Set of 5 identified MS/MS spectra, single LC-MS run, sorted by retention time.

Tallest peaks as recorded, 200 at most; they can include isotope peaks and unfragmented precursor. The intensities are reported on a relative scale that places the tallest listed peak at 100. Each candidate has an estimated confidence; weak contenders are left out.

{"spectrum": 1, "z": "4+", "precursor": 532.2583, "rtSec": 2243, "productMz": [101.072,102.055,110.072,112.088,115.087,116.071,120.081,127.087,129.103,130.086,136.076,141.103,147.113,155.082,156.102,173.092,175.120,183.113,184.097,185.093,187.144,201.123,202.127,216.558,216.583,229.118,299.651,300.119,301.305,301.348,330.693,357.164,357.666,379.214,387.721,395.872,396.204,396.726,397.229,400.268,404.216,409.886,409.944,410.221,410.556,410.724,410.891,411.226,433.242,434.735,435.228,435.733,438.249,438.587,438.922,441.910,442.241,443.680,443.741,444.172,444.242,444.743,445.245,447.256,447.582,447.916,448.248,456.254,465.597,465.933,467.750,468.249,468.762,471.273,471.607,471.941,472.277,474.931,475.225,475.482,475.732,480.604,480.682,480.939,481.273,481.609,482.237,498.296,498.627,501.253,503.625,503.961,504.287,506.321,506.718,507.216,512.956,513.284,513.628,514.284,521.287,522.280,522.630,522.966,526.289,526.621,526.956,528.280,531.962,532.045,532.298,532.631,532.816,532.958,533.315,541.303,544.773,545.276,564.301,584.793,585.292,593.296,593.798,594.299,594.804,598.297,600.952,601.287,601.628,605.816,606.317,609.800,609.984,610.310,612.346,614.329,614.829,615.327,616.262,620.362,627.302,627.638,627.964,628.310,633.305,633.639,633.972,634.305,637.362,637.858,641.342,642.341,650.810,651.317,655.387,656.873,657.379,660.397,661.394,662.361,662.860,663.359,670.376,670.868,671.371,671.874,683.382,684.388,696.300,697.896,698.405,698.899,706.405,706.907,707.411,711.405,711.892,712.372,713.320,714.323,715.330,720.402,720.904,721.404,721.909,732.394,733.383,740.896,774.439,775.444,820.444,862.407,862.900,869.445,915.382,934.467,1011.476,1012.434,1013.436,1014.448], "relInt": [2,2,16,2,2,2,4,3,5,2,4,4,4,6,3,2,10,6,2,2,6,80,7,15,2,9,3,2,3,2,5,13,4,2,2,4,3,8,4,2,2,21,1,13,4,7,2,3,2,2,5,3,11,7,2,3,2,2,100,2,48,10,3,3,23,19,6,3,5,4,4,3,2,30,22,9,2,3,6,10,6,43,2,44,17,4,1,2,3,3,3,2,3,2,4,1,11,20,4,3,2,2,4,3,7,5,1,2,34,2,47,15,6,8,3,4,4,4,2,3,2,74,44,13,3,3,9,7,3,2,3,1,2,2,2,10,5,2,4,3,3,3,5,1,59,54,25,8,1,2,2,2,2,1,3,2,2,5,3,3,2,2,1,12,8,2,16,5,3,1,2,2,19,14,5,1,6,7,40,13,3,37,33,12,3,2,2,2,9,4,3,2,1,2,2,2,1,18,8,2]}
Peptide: DLPNRTEDPSDPERTVER
Confidence: firm, 99%
Competing matches: -
Mods: none; Monoisotopic mass: 2125.0036 Da; Explained intensity: 40%; Cleavages seen: 11 of 17; Source protein: Ryanodine receptor 2 (Ryr2, E9Q401)
Matched peaks:
* 102.055 = Imm-E
* 112.088 = Imm-R-NH3
* 175.120 = y1
* 201.123 = a2
* 202.127 = a2 isotope
* 229.118 = b2
* 300.119 = internal DPS
* 330.693 = y5++
* 395.872 = y10+++
* 396.204 = y10+++ isotope
* 434.735 = y7-H2O++
* 435.228 = y7-NH3++
* 435.733 = y7-NH3++ isotope
* 443.741 = y7++
* 444.242 = y7++ isotope
* 444.743 = y7++ 2nd isotope
* 445.245 = y7++ 3rd isotope
* 501.253 = y8++
* 504.287 = y4
* 544.773 = y9++
* 545.276 = y9++ isotope
* 584.793 = y10-NH3++
* 585.292 = y10-NH3++ isotope
* 593.296 = y10++
* 593.798 = y10++ isotope
* 594.299 = y10++ 2nd isotope
* 594.804 = y10++ 3rd isotope
* 598.297 = internal PNRTE
* 600.952 = y15+++
* 601.287 = y15+++ isotope
* 633.305 = y16+++
* 633.639 = y16+++ isotope
* 633.972 = y16+++ 2nd isotope
* 634.305 = y16+++ 3rd isotope
* 650.810 = y11++
* 651.317 = y11++ isotope
* 713.320 = internal PNRTED
* 714.323 = internal PNRTED isotope
* 715.330 = internal PNRTED 2nd isotope
* 862.407 = b15++
* 869.445 = y7-NH3

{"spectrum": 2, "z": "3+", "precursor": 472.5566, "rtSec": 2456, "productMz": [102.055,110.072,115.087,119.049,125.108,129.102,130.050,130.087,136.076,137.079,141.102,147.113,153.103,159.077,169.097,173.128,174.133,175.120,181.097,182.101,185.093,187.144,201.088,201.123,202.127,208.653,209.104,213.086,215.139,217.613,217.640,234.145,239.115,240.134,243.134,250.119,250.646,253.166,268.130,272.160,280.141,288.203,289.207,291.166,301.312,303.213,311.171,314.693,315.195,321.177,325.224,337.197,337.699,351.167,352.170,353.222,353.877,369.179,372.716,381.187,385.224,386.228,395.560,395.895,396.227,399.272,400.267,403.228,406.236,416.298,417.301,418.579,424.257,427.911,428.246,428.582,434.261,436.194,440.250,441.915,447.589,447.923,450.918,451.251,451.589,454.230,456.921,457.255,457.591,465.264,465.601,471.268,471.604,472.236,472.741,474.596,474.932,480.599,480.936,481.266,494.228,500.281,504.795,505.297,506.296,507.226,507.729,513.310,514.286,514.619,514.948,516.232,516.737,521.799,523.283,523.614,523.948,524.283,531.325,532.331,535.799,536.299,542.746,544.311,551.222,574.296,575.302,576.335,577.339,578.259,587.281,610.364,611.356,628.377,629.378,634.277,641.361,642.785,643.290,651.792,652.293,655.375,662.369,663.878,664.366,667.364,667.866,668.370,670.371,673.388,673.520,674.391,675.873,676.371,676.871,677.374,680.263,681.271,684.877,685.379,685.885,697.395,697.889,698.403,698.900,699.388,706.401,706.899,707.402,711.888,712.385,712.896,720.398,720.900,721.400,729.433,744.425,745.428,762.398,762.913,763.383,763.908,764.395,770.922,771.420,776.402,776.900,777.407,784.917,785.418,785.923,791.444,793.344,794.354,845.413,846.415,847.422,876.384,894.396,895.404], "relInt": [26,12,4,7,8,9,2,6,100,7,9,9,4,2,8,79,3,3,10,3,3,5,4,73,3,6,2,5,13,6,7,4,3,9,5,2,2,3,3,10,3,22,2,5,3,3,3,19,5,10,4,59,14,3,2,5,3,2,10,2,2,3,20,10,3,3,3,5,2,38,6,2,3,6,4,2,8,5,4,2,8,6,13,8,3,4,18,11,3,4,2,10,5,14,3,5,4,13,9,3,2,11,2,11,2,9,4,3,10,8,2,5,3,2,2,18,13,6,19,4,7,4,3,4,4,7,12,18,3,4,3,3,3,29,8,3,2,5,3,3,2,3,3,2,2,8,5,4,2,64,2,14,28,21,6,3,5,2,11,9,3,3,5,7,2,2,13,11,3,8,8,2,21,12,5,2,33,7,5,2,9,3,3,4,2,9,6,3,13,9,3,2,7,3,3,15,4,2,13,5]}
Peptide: LEAAHTLEDCASR
Confidence: good, 90%
Competing matches: -
Mods: none; Monoisotopic mass: 1414.6511 Da; Explained intensity: 9%; Cleavages seen: 9 of 12; Source protein: Kinesin light chain 2 (Klc2, O88448)
Matched peaks:
* 102.055 = Imm-E
* 110.072 = Imm-H
* 175.120 = y1
* 215.139 = a2
* 243.134 = b2
* 436.194 = y4
* 507.226 = y9-H2O++
* 507.729 = y9-H2O++ isotope
* 516.232 = y9++
* 516.737 = y9++ isotope
* 542.746 = y10-H2O++
* 551.222 = y5
* 578.259 = y11-H2O++
* 587.281 = y11++
* 642.785 = y12-H2O++
* 643.290 = y12-H2O++ isotope
* 651.792 = y12++
* 652.293 = y12++ isotope
* 680.263 = y6
* 681.271 = y6 isotope
* 793.344 = y7
* 794.354 = y7 isotope
* 876.384 = y8-H2O
* 894.396 = y8
* 895.404 = y8 isotope

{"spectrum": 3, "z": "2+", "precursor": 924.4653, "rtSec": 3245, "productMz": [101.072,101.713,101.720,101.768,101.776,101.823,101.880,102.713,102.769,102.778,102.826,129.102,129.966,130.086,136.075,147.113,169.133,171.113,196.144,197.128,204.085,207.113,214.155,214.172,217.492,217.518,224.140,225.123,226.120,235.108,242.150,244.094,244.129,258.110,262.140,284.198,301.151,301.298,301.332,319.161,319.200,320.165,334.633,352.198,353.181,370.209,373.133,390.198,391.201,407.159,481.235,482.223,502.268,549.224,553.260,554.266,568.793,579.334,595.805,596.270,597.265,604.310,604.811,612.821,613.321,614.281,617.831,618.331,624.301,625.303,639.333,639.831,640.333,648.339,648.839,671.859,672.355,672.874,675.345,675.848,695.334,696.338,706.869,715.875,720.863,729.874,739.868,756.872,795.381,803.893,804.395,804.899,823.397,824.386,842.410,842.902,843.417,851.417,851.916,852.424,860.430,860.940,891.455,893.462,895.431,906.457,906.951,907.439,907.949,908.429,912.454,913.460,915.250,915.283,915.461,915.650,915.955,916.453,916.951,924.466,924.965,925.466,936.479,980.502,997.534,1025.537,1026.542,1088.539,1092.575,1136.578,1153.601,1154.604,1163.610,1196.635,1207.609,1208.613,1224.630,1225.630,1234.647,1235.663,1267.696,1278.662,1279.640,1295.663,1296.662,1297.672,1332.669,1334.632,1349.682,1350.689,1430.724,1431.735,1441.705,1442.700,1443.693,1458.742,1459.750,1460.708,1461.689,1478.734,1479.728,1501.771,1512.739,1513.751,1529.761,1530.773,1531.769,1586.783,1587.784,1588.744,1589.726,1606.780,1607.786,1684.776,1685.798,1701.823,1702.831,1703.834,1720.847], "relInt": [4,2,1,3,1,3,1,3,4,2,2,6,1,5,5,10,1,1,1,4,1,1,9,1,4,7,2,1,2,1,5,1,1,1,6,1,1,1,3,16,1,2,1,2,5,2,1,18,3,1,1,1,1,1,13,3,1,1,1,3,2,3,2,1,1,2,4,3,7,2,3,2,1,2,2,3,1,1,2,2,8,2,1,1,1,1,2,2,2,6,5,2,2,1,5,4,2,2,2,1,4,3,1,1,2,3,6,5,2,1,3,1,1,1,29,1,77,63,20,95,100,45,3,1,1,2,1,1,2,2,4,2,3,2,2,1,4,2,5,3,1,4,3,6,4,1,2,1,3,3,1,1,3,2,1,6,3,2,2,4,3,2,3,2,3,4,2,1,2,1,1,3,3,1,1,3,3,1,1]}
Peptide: QLQEDAARLQAAYAGDK
Confidence: firm, 99%
Competing matches: -
Mods: none; Monoisotopic mass: 1846.9173 Da; Explained intensity: 87%; Cleavages seen: 16 of 16; Source protein: Spectrin beta chain, non-erythrocytic 1 (Sptbn1, Q62261)
Matched peaks:
* 101.072 = a1
* 129.102 = y1-H2O
* 130.086 = y1-NH3
* 136.075 = Imm-Y
* 147.113 = y1
* 207.113 = internal AY-CO
* 214.155 = a2
* 224.140 = b2-H2O
* 225.123 = b2-NH3
* 235.108 = internal AY
* 242.150 = b2
* 244.094 = internal AGD
* 244.129 = y2-H2O
* 258.110 = internal QE
* 262.140 = y2
* 301.151 = y3-H2O
* 319.161 = y3
* 320.165 = y3 isotope
* 352.198 = b3-H2O
* 353.181 = b3-NH3
* 370.209 = b3
* 373.133 = internal QED
* 390.198 = y4
* 391.201 = y4 isotope
* 407.159 = internal YAGD
* 481.235 = b4-H2O
* 482.223 = b4-NH3
* 553.260 = y5
* 554.266 = y5 isotope
* 568.793 = b10-NH3++
* 596.270 = b5-H2O
* 604.310 = b11-NH3++
* 604.811 = b11-NH3++ isotope
* 612.821 = b11++
* 613.321 = b11++ isotope
* 614.281 = b5
* 617.831 = y12++
* 618.331 = y12++ isotope
* 624.301 = y6
* 625.303 = y6 isotope
* 639.333 = b12-H2O++
* 639.831 = b12-H2O++ isotope
* 640.333 = b12-H2O++ 2nd isotope
* 648.339 = b12++
* 648.839 = b12++ isotope
* 675.345 = y13++
* 675.848 = y13++ isotope
* 695.334 = y7
* 696.338 = y7 isotope
* 720.863 = b13-H2O++
* 729.874 = b13++
* 739.868 = y14++
* 756.872 = b14-NH3++
* 795.381 = y15-NH3++
* 803.893 = y15++
* 804.395 = y15++ isotope
* 804.899 = y15++ 2nd isotope
* 823.397 = y8
* 842.410 = b16-H2O++
* 851.417 = b16++
* 851.916 = b16++ isotope
* 852.424 = b16++ 2nd isotope
* 860.430 = y16++
* 895.431 = b8-NH3
* 912.454 = b8
* 913.460 = b8 isotope
* 915.461 = precursor-H2O++
* 915.955 = precursor-NH3++
* 916.453 = precursor-NH3++ isotope
* 916.951 = precursor-NH3++ 2nd isotope
* 924.466 = precursor++
* 924.965 = precursor++ isotope
* 925.466 = precursor++ 2nd isotope
* 936.479 = y9
* 1025.537 = b9
* 1026.542 = b9 isotope
* 1092.575 = y10
* 1136.578 = b10-NH3
* 1153.601 = b10
* 1154.604 = b10 isotope
* 1163.610 = y11
* 1196.635 = a11
* 1207.609 = b11-NH3
* 1208.613 = b11-NH3 isotope
* 1224.630 = b11
* 1225.630 = b11 isotope
* 1234.647 = y12
* 1278.662 = b12-NH3
* 1295.663 = b12
* 1296.662 = b12 isotope
* 1297.672 = b12 2nd isotope
* 1332.669 = y13-NH3
* 1349.682 = y13
* 1350.689 = y13 isotope
* 1441.705 = b13-NH3
* 1442.700 = b13-NH3 isotope
* 1443.693 = b13-NH3 2nd isotope
* 1458.742 = b13
* 1459.750 = b13 isotope
* 1460.708 = y14-H2O
* 1461.689 = y14-NH3
* 1478.734 = y14
* 1479.728 = y14 isotope
* 1501.771 = a14
* 1512.739 = b14-NH3
* 1513.751 = b14-NH3 isotope
* 1529.761 = b14
* 1530.773 = b14 isotope
* 1531.769 = b14 2nd isotope
* 1586.783 = b15
* 1587.784 = b15 isotope
* 1606.780 = y15
* 1607.786 = y15 isotope
* 1684.776 = b16-NH3
* 1701.823 = b16
* 1702.831 = y16-NH3
* 1703.834 = y16-NH3 isotope

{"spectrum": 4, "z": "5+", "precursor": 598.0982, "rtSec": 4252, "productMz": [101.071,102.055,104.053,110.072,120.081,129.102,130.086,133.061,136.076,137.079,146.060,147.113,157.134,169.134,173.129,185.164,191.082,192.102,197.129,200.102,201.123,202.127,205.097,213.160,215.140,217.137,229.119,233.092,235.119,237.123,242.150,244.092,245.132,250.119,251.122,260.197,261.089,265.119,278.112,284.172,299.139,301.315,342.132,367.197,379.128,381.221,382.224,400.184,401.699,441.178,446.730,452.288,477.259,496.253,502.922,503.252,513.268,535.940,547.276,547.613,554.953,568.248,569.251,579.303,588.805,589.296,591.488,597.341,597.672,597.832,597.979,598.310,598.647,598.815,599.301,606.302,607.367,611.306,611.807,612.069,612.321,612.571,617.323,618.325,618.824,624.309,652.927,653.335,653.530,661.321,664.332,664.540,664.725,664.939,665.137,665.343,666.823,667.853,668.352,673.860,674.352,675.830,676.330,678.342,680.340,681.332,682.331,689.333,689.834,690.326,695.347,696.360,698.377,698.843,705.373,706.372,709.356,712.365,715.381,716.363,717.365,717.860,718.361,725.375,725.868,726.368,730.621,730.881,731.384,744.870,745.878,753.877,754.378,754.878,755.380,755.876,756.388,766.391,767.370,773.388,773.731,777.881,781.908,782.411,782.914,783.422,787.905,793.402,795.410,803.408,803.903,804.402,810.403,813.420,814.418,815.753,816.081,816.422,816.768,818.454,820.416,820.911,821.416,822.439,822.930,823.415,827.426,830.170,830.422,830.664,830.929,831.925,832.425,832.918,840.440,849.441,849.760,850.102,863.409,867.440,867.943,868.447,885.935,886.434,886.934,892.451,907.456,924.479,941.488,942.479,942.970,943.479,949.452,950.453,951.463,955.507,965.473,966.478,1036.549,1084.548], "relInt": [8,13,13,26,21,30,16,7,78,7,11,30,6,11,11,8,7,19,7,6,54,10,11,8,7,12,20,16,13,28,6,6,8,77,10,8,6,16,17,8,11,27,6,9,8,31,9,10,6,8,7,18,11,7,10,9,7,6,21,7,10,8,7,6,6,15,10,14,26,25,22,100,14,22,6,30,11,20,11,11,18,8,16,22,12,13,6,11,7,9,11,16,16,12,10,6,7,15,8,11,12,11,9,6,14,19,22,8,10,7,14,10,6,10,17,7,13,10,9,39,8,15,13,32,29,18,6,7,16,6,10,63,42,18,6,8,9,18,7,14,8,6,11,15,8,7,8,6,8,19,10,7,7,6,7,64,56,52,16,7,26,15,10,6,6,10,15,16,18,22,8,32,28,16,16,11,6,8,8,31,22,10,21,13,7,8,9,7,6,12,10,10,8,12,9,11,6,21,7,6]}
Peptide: NYYTPDRMVLAGVGVEHEHLVECARK
Confidence: firm, 99%
Competing matches: -
Mods: none; Monoisotopic mass: 2985.4589 Da; Explained intensity: 38%; Cleavages seen: 17 of 25; Source protein: Mitochondrial-processing peptidase subunit alpha (Pmpca, Q9DC61)
Matched peaks:
* 102.055 = Imm-E
* 104.053 = Imm-M
* 110.072 = Imm-H
* 129.102 = y1-H2O
* 130.086 = y1-NH3
* 136.076 = Imm-Y
* 137.079 = Imm-Y isotope
* 147.113 = y1
* 242.150 = internal LAG
* 250.119 = a2
* 251.122 = a2 isotope
* 261.089 = b2-NH3
* 278.112 = b2
* 441.178 = b3
* 477.259 = y4
* 502.922 = y13+++
* 503.252 = y13+++ isotope
* 535.940 = y14+++
* 554.953 = y15+++
* 599.301 = internal PDRMV
* 606.302 = y5
* 611.306 = y10++
* 611.807 = y10++ isotope
* 666.823 = y11-H2O++
* 675.830 = y11++
* 676.330 = y11++ isotope
* 682.331 = b12-H2O++
* 705.373 = y6
* 706.372 = y6 isotope
* 716.363 = y12-H2O++
* 725.375 = y12++
* 744.870 = y13-H2O++
* 753.877 = y13++
* 754.378 = y13++ isotope
* 754.878 = y13++ 2nd isotope
* 755.380 = y13++ 3rd isotope
* 803.408 = y14++
* 803.903 = y14++ isotope
* 804.402 = y14++ 2nd isotope
* 810.403 = b15-NH3++
* 815.753 = y22+++
* 816.081 = y22+++ isotope
* 816.422 = y22+++ 2nd isotope
* 818.454 = y7
* 822.930 = y15-H2O++
* 823.415 = y15-NH3++
* 831.925 = y15++
* 832.425 = y15++ isotope
* 849.441 = y23+++
* 867.440 = y16++
* 867.943 = y16++ isotope
* 868.447 = y16++ 2nd isotope
* 955.507 = y8
* 1084.548 = y9

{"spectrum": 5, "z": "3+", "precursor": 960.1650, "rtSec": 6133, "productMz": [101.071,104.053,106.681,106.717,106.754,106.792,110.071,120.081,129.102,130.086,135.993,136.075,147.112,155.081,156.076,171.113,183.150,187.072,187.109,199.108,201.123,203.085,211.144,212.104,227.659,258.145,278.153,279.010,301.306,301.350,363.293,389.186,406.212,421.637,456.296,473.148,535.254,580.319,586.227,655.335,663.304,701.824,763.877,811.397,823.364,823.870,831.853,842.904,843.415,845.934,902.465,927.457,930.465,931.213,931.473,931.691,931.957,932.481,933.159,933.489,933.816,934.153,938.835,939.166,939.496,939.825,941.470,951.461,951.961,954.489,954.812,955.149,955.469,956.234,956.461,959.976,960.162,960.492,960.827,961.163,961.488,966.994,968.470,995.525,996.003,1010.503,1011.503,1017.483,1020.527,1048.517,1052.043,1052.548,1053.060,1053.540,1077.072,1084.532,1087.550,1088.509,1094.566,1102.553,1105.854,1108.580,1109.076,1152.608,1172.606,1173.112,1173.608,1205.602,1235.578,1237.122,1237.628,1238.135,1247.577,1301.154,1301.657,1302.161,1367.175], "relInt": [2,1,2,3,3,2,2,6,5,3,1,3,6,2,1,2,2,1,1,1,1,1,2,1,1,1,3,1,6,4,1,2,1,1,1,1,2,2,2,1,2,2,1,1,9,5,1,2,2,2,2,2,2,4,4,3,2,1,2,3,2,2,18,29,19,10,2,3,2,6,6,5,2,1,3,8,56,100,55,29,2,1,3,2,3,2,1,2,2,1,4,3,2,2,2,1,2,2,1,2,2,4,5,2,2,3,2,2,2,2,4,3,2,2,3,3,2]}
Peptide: RVTM(+15.99)ILQSPSFREELEGLIQEQMK
Confidence: good, 90%
Competing matches: -
Mods: oxidation on M4; Monoisotopic mass: 2877.4728 Da; Explained intensity: 56%; Cleavages seen: 10 of 23; Source protein: Beta-adducin (Add2, Q9QYB8)
Matched peaks:
* 101.071 = Imm-Q
* 104.053 = Imm-M
* 120.081 = b2-NH3++
* 129.102 = y1-H2O
* 130.086 = y1-NH3
* 147.112 = y1
* 278.153 = y2
* 389.186 = y3-NH3
* 406.212 = y3
* 535.254 = y4
* 663.304 = y5
* 845.934 = b14++
* 902.465 = b15++
* 954.489 = precursor-NH3+++
* 960.162 = precursor+++
* 960.492 = precursor+++ isotope
* 960.827 = precursor+++ 2nd isotope
* 961.163 = precursor+++ 3rd isotope
* 966.994 = b16++
* 995.525 = b17++
* 1052.043 = b18++
* 1052.548 = b18++ isotope
* 1108.580 = b19++
* 1109.076 = b19++ isotope
* 1172.606 = b20++
* 1173.112 = b20++ isotope
* 1173.608 = b20++ 2nd isotope
* 1237.122 = b21++
* 1237.628 = b21++ isotope
* 1238.135 = b21++ 2nd isotope
* 1301.154 = b22++
* 1301.657 = b22++ isotope
* 1302.161 = b22++ 2nd isotope

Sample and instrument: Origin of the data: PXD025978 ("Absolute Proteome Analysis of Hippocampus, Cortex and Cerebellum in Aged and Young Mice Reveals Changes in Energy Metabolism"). The sample was taken from Mus musculus. Cleavage enzyme: trypsin. Fragmentation by HCD; spectra measured on Q Exactive HF.